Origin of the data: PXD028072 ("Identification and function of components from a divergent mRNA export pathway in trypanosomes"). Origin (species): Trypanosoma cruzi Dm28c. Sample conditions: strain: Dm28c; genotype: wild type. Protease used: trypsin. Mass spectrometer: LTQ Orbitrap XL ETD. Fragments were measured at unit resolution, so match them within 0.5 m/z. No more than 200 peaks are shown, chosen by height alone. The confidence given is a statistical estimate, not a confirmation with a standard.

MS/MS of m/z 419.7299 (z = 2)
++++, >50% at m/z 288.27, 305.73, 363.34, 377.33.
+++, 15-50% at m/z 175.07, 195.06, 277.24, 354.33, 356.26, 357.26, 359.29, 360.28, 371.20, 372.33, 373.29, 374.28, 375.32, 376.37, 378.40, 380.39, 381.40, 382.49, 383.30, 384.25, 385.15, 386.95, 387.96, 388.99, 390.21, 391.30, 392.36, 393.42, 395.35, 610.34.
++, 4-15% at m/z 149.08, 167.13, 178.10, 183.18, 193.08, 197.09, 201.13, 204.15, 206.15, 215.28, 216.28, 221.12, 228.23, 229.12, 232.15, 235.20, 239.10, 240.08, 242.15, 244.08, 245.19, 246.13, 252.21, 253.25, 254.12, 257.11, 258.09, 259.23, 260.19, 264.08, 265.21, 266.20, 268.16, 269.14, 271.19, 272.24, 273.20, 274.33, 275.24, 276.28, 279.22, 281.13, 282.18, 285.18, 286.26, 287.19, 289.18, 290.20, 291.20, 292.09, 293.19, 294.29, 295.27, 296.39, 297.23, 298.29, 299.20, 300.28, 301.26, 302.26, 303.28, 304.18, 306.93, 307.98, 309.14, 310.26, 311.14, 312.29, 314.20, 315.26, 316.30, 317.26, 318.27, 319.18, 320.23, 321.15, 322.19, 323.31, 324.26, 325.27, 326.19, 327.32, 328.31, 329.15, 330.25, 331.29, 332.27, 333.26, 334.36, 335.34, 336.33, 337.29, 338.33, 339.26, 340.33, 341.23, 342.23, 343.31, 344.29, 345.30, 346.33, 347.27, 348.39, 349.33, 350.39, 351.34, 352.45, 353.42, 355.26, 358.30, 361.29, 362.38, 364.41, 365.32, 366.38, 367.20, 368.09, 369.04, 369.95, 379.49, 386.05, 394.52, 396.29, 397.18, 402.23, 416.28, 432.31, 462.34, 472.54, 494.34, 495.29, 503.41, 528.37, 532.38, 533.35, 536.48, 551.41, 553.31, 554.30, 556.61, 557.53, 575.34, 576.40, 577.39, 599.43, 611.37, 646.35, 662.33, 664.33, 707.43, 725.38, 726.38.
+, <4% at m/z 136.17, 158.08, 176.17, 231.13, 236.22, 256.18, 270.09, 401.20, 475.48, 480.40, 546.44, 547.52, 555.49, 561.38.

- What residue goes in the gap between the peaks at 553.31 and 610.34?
  Gap of 57.03 observed, consistent with residue mass 57.02 for glycine (G).

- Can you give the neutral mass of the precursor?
  It is 837.445 Da, since (m/z − 1.00728) × 2 gives that value.

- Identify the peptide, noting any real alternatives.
  IDGHGAIR
Confidence: very strong

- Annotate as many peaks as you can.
  y1: 175.07
y2: 288.27
y3: 359.29
y4: 416.28
y5: 553.31
y5^2+: 277.24
y6: 610.34
y6^2+: 305.73
y7: 725.38
y7^2+: 363.34
b2: 229.12
b7: 664.33
y6 isotope: 611.37
y7 isotope: 726.38